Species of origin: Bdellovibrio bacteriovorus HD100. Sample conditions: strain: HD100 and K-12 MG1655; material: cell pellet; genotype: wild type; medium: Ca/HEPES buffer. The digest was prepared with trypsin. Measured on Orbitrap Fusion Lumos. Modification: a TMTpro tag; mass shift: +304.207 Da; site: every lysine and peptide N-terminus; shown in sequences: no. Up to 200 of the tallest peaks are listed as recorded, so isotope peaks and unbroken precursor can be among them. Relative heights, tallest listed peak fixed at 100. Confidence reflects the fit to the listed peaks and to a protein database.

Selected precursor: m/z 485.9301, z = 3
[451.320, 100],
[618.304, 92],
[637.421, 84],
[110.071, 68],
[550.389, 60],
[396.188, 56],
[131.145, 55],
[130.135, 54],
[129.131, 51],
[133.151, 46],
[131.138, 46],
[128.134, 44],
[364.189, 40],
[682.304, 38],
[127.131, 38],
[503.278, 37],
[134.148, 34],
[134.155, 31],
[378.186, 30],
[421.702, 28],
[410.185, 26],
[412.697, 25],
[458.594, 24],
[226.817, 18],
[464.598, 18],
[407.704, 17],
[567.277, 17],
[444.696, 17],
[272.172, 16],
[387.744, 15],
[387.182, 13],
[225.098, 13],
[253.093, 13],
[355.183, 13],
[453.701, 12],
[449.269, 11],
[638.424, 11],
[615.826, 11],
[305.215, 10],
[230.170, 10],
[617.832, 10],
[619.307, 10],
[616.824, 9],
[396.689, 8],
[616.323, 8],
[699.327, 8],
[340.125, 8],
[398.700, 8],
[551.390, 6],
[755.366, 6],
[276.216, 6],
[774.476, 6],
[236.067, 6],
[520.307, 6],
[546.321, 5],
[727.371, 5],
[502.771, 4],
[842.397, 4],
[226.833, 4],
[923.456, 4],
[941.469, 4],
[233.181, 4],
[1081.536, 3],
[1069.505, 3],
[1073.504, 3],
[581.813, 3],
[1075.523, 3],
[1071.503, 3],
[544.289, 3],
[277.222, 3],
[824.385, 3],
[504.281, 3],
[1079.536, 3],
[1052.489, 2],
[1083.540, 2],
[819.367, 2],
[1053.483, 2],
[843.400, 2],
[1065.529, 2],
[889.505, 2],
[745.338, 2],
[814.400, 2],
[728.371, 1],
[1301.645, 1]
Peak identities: 110.071 is imm(H), 127.131 is reporter, 128.134 is reporter, 129.131 is reporter, 130.135 is reporter, 131.138 is reporter, 131.145 is reporter, 133.151 is reporter, 134.148 is reporter, 134.155 is reporter, 225.098 is internal HS, 253.093 is internal DH, 305.215 is cleaved tag, 340.125 is internal DHS, 387.744 is y4 2+, 410.185 is b4 2+, 444.696 is b5-H2O 2+, 451.320 is y1, 453.701 is b5 2+, 464.598 is precursor-CH4SO 3+, 502.771 is y6 2+, 503.278 is b2-CH4SO, 504.281 is b2-CH4SO isotope, 550.389 is y2, 551.390 is y2 isotope, 567.277 is b2, 618.304 is b3-CH4SO, 619.307 is b3-CH4SO isotope, 637.421 is y3, 638.424 is y3 isotope, 682.304 is b3, 755.366 is b4-CH4SO, 774.476 is y4, 819.367 is b4, 842.397 is b5-CH4SO, 843.400 is b5-CH4SO isotope, 889.505 is y5, 941.469 is b6-CH4SO
Candidate sequences:
1. M(ox)DDHSVK - high
Mods: oxidation on M1 | Monoisotopic mass: 1454.7685 Da | Explained intensity: 71% | Bond coverage: 6 of 6 | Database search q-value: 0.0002 | Protein: Glutamate dehydrogenase (Bd0717, Q6MPX2) | Position in protein: 53-59 | Protein's organism: Bdellovibrio bacteriovorus | Residues whose order the peaks leave open: none